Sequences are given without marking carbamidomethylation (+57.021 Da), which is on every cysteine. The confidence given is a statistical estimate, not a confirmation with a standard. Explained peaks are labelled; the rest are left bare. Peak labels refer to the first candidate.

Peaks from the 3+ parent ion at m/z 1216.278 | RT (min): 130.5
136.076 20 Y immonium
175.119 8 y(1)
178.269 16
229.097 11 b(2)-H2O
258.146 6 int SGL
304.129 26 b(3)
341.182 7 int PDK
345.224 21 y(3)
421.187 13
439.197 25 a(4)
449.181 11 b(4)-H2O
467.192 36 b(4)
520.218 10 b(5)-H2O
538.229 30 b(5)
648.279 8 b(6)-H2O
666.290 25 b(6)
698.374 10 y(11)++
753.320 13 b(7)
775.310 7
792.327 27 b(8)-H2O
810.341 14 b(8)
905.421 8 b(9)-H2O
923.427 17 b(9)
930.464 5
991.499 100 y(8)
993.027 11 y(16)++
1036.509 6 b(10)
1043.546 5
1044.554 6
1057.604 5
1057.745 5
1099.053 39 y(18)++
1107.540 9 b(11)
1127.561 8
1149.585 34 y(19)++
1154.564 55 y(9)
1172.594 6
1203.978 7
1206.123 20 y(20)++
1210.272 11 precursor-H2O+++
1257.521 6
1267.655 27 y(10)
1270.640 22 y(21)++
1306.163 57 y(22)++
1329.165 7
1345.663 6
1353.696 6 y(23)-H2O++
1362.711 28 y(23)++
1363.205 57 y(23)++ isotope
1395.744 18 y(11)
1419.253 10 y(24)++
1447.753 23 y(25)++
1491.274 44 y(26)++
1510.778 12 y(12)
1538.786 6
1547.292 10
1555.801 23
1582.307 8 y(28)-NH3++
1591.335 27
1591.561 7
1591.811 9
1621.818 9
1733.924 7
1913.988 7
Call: [+42.0106]-FGGYAQSGLLAEITPDKAFQDKLYPFTWDAVR 0.85
Molecular formula: C171H248N40O49
Calculated mass: 3645.8144 Da
Intensity explained: 82%
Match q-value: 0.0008
Neutral mass: 3645.812 Da
Order not fixed by the main ion series: F1-G3, P15-D16, K17-Q20, P25-D29, A30-V31

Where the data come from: Sampled organism(s): Homo sapiens. Sample conditions: material: recombinant DNMT3A1 (1-427) in complex with H3Kc36me2 nucleosomes; treatment: EDC/sulfo-NHS cross-linking; extract: gel bands above DNMT3A1 1-427, tryptic digest. The digest was prepared with trypsin. Spectrometer: Orbitrap Fusion Lumos.